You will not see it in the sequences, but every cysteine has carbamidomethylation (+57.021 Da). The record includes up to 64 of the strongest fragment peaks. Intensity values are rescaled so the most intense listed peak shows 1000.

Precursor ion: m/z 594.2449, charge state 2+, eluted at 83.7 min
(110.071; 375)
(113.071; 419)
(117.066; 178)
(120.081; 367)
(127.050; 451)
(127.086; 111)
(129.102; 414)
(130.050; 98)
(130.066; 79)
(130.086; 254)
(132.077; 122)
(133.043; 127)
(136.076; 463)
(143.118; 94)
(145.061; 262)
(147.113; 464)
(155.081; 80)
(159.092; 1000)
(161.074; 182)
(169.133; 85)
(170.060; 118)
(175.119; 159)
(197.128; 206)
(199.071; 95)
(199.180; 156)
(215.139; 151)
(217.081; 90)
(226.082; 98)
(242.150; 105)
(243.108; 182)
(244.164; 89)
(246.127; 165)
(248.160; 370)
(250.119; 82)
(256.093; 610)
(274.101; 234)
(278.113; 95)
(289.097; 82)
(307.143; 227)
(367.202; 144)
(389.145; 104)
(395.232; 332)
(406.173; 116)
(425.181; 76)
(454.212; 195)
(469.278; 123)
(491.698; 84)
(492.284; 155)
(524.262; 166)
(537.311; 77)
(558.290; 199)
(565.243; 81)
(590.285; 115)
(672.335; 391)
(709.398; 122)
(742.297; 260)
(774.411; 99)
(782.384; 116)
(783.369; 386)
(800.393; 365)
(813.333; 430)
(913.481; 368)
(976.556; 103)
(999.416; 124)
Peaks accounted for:
120.081 immonium F
129.102 y1-H2O
130.086 y1-NH3
133.043 immonium C(cam)
147.113 y1
159.092 immonium W
161.074 a2
307.143 y2
454.212 y3
491.698 y7-NH3^2
565.243 y4-NH3
742.297 y5
813.333 y6
999.416 y7
Top hit: GMWACQFCK
Posterior probability: 99%
Alternative assignments: none in contention
Mods: only the fixed ones
Formula: C51H74N14O13S3
Monoisotopic mass: 1186.4722 Da
Share of listed intensity explained: 31%
Source protein: R86 (Serpinb9b, Q9DAV6)
Position in protein: 169-177

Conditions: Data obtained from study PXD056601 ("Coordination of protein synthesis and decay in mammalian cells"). Material from Mus musculus was analysed. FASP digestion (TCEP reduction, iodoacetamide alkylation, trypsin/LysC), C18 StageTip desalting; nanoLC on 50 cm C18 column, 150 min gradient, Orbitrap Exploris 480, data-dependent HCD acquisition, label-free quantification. Proteolysis: trypsin. Instrument and fragmentation method: Orbitrap Exploris 480, HCD.